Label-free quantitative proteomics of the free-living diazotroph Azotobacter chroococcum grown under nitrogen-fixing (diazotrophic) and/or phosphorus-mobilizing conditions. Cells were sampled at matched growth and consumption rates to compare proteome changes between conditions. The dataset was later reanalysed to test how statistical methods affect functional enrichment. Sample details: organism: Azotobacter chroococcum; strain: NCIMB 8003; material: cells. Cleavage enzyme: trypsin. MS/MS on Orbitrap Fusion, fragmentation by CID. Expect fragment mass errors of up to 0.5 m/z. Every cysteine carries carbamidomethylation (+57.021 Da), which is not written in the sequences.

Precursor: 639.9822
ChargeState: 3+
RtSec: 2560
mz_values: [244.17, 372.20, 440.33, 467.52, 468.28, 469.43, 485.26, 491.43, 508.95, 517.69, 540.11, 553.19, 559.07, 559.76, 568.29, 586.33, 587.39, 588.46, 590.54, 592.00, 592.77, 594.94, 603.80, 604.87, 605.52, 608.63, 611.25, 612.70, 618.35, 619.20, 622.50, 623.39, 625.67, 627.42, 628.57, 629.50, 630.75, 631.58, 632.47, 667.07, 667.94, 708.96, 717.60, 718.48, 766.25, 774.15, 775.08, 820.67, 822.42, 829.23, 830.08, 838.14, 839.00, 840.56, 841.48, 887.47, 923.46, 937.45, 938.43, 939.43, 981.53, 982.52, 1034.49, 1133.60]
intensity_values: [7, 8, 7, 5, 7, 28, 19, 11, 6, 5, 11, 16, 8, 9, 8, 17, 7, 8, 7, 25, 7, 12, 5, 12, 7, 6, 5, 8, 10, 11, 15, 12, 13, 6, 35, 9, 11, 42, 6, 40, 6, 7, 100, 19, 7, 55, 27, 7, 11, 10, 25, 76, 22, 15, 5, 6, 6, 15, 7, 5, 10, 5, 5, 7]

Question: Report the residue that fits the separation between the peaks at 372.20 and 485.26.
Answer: The gap comes to 113.06. The residue that fits is leucine or isoleucine (L/I), residue mass 113.08.

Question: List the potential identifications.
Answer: SGVQLTGSHNPPDYNGFK (confidence 99%)

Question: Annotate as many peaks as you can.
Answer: 244.17 is b3, 372.20 is b4, 468.28 is b5-NH3, 469.43 is y8++, 485.26 is b5, 491.43 is b10++, 540.11 is b11++, 568.29 is b6-H2O, 586.33 is b6, 587.39 is b6 M+1, 588.46 is b12++, 592.00 is y16+++, 594.94 is y10++, 667.07 is y12++, 717.60 is y13++, 774.15 is y14++, 822.42 is y7-H2O, 838.14 is y15++, 887.47 is y16++, 937.45 is y8, 938.43 is y8 M+1, 981.53 is b10, 982.52 is b10 M+1, 1034.49 is y9-NH3

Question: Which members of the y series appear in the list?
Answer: y8, y10, y12, y13, y14, y15 and y16.